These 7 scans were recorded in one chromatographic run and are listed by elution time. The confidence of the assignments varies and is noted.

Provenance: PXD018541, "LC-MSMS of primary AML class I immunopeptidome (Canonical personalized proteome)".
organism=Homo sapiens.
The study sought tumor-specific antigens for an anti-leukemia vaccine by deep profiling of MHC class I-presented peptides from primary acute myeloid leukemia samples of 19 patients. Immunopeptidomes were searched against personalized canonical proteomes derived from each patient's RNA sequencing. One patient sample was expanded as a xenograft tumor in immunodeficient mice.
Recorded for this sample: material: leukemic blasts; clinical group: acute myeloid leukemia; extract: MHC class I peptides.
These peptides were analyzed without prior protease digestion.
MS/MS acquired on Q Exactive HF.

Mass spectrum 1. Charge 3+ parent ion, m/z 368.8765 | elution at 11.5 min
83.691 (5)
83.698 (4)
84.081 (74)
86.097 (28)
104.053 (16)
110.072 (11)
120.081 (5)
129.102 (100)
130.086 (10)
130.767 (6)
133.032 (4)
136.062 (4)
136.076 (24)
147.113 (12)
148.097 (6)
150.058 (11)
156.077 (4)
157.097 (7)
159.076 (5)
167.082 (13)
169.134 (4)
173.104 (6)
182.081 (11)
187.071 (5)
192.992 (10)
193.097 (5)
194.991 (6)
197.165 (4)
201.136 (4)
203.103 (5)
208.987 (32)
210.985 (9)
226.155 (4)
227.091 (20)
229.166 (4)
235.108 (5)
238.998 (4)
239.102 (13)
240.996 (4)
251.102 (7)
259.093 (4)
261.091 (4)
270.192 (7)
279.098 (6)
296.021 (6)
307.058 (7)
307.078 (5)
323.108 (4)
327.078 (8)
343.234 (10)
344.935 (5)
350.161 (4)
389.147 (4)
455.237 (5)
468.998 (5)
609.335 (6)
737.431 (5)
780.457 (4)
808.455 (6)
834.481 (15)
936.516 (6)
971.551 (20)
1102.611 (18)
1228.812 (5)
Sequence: GVNPKEHPVK
ID confidence: very strong
Precursor error: -1.0 ppm
Matched intensity: 37%
Fragment annotation:
147.113 → y1
343.234 → y3
609.335 → y5
737.431 → y6
834.481 → y7
157.097 → b2
130.086 → y1-NH3
129.102 → a2
84.081 → Imm-K-NH3
110.072 → Imm-H

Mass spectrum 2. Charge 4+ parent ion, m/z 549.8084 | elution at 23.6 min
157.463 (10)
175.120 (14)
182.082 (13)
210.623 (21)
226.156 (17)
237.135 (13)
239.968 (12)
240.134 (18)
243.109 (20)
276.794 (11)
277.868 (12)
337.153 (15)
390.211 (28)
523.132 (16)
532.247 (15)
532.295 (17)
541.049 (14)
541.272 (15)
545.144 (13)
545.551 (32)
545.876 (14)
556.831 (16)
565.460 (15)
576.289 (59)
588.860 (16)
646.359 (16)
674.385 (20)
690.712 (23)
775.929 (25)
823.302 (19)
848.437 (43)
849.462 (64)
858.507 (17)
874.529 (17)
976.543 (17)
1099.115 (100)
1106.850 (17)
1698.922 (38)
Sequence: KNQKFGFGGKKKGSKWNTR
ID confidence: strong
Precursor error: -1.4 ppm
Matched intensity: 35%
Fragment annotation:
175.120 → y1
390.211 → y3
576.289 → y4
848.437 → y7
976.543 → y8
775.929 → y14²⁺
849.462 → y15²⁺
646.359 → b5
545.551 → p-NH3⁴⁺

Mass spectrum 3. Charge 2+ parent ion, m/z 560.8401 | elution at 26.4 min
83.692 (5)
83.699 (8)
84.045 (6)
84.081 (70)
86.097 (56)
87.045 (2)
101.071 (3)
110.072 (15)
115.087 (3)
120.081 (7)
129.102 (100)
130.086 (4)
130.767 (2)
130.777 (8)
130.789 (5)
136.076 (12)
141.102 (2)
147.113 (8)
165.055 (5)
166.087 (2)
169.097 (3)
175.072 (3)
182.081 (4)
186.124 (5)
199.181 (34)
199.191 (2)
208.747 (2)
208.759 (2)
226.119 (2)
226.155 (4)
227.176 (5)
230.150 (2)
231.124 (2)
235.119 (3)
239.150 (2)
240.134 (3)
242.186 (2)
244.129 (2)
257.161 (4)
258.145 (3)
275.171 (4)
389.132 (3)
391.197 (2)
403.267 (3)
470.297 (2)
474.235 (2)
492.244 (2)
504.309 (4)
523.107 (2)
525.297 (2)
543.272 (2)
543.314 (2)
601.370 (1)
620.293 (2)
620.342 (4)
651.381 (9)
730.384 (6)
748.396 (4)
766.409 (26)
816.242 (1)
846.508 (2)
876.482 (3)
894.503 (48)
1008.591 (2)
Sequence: IIKDFTKQK
ID confidence: very strong
Precursor error: +0.4 ppm
Matched intensity: 75%
Fragment annotation:
147.113 → y1
275.171 → y2
403.267 → y3
504.309 → y4
651.381 → y5
766.409 → y6
894.503 → y7
227.176 → b2
470.297 → b4
846.508 → b7
129.102 → y1-H2O
130.086 → y1-NH3
257.161 → y2-H2O
258.145 → y2-NH3
748.396 → y6-H2O
199.181 → a2
230.150 → int(TK)
242.186 → int(IK)
244.129 → int(KD)
391.197 → int(KDF)
492.244 → int(KDFT)
84.045 → Imm-Q-NH3
84.081 → Imm-K-NH3
86.097 → Imm-L/I
101.071 → Imm-Q
120.081 → Imm-F

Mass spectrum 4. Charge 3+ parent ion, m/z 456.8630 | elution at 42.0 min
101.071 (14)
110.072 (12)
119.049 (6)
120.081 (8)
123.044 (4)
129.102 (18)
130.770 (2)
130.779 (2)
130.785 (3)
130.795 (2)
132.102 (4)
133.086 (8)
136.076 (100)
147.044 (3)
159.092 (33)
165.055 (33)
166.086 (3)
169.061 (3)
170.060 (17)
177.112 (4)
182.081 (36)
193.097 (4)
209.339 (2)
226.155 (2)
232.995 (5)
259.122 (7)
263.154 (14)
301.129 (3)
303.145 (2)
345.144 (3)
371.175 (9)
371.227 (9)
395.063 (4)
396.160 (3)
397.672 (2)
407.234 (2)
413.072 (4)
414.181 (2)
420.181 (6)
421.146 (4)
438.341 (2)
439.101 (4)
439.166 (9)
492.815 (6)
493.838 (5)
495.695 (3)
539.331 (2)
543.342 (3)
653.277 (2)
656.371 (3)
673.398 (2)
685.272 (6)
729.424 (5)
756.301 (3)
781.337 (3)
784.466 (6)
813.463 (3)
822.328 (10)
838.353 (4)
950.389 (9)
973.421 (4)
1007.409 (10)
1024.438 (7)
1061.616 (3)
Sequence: WSQHYHQGYY
ID confidence: moderate
Fragment annotation:
182.081 → y1
345.144 → y2
420.181 → b6²⁺
1024.438 → b8
685.272 → b5-NH3
822.328 → b6-NH3
950.389 → b7-NH3
1007.409 → b8-NH3
301.129 → int(HY)
101.071 → Imm-Q
110.072 → Imm-H
136.076 → Imm-Y
159.092 → Imm-W

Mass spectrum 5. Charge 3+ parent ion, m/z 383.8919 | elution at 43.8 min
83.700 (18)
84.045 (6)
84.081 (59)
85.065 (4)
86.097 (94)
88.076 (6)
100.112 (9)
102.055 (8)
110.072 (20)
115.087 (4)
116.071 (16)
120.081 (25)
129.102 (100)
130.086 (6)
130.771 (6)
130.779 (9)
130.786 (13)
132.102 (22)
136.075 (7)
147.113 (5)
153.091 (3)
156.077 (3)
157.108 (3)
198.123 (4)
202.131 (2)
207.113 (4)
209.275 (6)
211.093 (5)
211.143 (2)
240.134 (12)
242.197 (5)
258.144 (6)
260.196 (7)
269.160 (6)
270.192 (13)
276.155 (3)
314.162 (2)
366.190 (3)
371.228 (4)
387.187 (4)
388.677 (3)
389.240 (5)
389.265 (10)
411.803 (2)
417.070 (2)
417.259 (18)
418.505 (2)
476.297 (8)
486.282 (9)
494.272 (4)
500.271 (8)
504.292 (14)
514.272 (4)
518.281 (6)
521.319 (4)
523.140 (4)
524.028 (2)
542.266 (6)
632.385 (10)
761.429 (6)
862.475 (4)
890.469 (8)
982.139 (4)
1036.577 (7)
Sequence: RLFSKEEKL
ID confidence: very strong
Precursor error: -1.3 ppm
Matched intensity: 51%
Fragment annotation:
132.102 → y1
260.196 → y2
389.240 → y3
518.281 → y4
270.192 → b2
417.259 → b3
504.292 → b4
632.385 → b5
761.429 → b6
890.469 → b7
371.228 → y3-H2O
500.271 → y4-H2O
486.282 → b4-H2O
242.197 → a2
389.265 → a3
476.297 → a4
862.475 → a7
387.187 → int(KEE)
84.045 → Imm-E-H2O
84.081 → Imm-K-NH3
86.097 → Imm-L/I
102.055 → Imm-E
120.081 → Imm-F

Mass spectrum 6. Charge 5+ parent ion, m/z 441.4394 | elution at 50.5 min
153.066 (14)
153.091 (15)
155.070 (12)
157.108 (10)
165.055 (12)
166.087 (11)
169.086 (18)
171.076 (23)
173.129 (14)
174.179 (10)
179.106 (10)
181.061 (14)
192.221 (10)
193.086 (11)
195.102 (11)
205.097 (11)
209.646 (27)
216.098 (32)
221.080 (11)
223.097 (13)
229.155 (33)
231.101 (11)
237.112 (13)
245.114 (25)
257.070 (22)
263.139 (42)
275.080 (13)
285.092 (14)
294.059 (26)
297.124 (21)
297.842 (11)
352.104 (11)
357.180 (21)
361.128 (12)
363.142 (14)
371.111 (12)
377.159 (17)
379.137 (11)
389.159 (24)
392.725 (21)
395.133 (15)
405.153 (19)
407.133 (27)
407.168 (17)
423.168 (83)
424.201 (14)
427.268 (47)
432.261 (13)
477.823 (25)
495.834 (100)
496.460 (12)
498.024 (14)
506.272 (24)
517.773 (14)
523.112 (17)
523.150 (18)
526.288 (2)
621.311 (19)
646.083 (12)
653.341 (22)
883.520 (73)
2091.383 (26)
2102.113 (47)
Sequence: TNTKGKRRGTRYMFSRPF
ID confidence: strong
Precursor error: +0.6 ppm
Matched intensity: 13%
Fragment annotation:
166.087 → y1
263.139 → y2
506.272 → y4
653.341 → y5
2102.113 → y17
216.098 → b2

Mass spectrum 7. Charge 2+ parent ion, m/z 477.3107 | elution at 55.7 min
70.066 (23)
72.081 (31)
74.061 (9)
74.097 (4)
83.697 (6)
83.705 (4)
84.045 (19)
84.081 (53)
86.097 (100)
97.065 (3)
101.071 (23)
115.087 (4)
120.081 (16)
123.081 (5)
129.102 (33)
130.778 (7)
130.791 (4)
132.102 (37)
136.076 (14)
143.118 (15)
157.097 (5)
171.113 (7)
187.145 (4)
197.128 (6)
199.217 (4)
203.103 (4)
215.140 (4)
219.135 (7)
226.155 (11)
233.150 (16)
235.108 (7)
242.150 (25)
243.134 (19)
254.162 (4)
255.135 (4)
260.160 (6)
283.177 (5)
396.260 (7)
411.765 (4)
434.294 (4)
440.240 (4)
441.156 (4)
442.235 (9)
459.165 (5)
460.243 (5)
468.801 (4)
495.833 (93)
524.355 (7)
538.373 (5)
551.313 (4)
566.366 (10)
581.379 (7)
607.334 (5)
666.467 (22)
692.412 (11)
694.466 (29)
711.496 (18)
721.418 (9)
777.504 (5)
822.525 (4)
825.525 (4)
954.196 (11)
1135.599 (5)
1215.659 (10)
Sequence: KPKAVGLQL
ID confidence: strong
Precursor error: -0.1 ppm
Matched intensity: 52%
Fragment annotation:
132.102 → y1
260.160 → y2
825.525 → y8
226.155 → b2
524.355 → b5
581.379 → b6
694.466 → b7
822.525 → b8
411.765 → b8²⁺
242.150 → y2-H2O
243.134 → y2-NH3
666.467 → a7
468.801 → p-NH3²⁺
396.260 → int(PKAV)
566.366 → int(PKAVGL)
70.066 → Imm-P
72.081 → Imm-V
84.045 → Imm-Q-NH3
84.081 → Imm-K-NH3
86.097 → Imm-L/I
101.071 → Imm-Q